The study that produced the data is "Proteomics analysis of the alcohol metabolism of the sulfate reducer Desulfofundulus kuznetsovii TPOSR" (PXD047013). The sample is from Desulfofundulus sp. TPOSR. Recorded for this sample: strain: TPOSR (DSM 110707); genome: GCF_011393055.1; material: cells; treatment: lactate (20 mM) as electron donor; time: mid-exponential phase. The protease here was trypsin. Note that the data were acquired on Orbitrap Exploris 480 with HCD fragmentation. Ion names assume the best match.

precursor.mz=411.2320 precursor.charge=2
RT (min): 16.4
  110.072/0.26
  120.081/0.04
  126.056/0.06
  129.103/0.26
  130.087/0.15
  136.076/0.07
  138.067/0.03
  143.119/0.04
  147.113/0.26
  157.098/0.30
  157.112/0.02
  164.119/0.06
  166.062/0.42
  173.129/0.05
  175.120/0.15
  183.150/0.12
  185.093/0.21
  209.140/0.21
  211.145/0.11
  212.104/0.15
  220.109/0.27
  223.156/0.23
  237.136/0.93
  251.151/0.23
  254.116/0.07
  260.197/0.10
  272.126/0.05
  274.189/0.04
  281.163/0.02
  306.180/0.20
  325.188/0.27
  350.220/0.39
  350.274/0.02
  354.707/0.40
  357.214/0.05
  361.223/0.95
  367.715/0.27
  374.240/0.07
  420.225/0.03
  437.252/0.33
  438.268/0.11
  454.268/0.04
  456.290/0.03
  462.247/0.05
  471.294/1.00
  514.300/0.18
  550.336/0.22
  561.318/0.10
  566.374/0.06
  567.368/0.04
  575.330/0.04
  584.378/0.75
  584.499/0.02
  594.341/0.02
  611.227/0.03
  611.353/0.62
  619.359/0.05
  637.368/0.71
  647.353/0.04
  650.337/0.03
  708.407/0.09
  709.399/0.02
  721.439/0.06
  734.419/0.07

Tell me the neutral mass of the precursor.
820.449 Da; that is (m/z − 1.00728) times 2.

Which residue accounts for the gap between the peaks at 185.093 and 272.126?
A residue mass of 87.032, that of serine (S), matches the observed gap of 87.033.

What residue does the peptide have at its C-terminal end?
Residue: arginine (R).

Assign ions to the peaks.
y1 175.120 | y2 274.189 | y3 437.252 | y4 550.336 | y5 637.368 | y6 734.419 | y6++ 367.715 | b2 185.093 | b3 272.126 | y3-NH3 420.225 | y5-H2O 619.359 | b3-H2O 254.116 | a2 157.098 | immonium Y 136.076

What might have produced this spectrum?
SPSIYVR (confidence 0.99)
Likely co-fragmented peptide: VHIPNIK, charge 2, m/z 410.76; its peaks: y1 147.113 | b2 237.136 | y2 260.197 | b3 350.220 | y3 374.240 | y4 471.294 | b5 561.318 | y5 584.378 | y6 721.439